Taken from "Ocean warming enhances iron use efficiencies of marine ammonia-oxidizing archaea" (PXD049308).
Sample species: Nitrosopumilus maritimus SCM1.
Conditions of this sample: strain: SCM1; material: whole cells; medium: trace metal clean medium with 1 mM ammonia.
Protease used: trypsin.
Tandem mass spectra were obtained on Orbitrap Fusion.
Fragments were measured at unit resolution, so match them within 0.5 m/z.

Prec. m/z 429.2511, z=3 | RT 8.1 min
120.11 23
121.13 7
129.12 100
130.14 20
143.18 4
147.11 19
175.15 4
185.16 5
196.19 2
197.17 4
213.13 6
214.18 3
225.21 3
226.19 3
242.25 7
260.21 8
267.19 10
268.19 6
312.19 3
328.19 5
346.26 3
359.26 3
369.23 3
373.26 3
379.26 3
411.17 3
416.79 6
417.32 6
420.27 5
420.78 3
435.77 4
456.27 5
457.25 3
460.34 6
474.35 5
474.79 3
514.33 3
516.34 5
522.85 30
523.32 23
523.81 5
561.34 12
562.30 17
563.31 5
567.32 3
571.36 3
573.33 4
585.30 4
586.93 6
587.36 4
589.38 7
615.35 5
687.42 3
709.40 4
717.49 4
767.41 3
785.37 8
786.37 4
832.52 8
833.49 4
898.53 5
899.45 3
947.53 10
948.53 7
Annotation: y1 +K 147.11, y2 +I 260.21, y3 +L 373.26, y4 +S 460.34, y5 +E 589.38, y6 +K 717.49, y6++ 359.26, y7 +D 832.52, y7++ 416.79, y8 +D 947.53, y8++ 474.35, y9++ +P 522.85, y10++ +K 586.93, y1-H2O 129.12, b2-NH3 225.21, b10-H2O++ 561.34, y7 isotope 833.49, y8 isotope 948.53
What it could be:
1. IKPDDKESLIK: near certain
PTMs: none; Molecular formula: C57H100N14O19; Theoretical neutral mass: 1284.7289 Da; Mass error: +2.0 ppm; Source protein: Thermosome (Nmar_1577, A9A5Z5); Precursor neutral mass: 1284.731 Da; Order not fixed by the main ion series: none